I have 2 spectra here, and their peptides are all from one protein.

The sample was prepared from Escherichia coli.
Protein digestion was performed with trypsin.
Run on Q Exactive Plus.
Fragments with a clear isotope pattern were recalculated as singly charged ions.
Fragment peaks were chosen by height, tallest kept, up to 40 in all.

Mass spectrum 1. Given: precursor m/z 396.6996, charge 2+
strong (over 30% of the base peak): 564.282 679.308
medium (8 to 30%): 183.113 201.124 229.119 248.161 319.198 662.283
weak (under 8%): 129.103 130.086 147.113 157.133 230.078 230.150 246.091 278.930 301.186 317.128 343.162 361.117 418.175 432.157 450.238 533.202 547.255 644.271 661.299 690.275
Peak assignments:
- y1, 147.11
- y2, 248.16
- y3, 319.20
- y4, 450.24
- y5, 564.28
- y6, 679.31
- b2, 229.12
- b3, 343.16
- y1-H2O, 129.10
- y1-NH3, 130.09
- y2-H2O, 230.15
- y3-H2O, 301.19
- y5-NH3, 547.26
- y6-H2O, 661.30
- y6-NH3, 662.28
- a2, 201.12
- internal DN, 230.08
- internal NM, 246.09
- internal NMA, 317.13
- internal DNM, 361.12
- internal NMAT, 418.18
- internal DNMA, 432.16
Sequence: LDNMATK
Confidence: confident

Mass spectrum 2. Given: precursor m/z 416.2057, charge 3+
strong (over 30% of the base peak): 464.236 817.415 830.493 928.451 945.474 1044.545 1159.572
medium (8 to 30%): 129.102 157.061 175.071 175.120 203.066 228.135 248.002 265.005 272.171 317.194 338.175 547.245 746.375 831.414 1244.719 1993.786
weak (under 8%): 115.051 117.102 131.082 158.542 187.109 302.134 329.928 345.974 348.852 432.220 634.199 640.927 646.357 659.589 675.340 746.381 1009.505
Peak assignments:
- y1, 175.12
- y3, 317.19
- y4, 432.22
- y5, 547.25
- y6, 675.34
- y6++, 338.18
- y7, 746.38
- y8, 817.42
- y9, 945.47
- y10, 1044.55
- y10+++, 348.85
- y11, 1159.57
- b2, 203.07
- b3, 302.13
- y9-NH3, 928.45
- y9-H2O++, 464.24
- a2, 175.07
- internal VQ, 228.14
Sequence: SDVQAAKDDAAR
Confidence: confident

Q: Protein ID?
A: Major outer membrane lipoprotein Lpp (lpp, P69778).

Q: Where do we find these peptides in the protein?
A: SDVQAAKDDAAR (53-64), LDNMATK (69-75).

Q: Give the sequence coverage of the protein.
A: 24% of the sequence (19 out of 78 residues).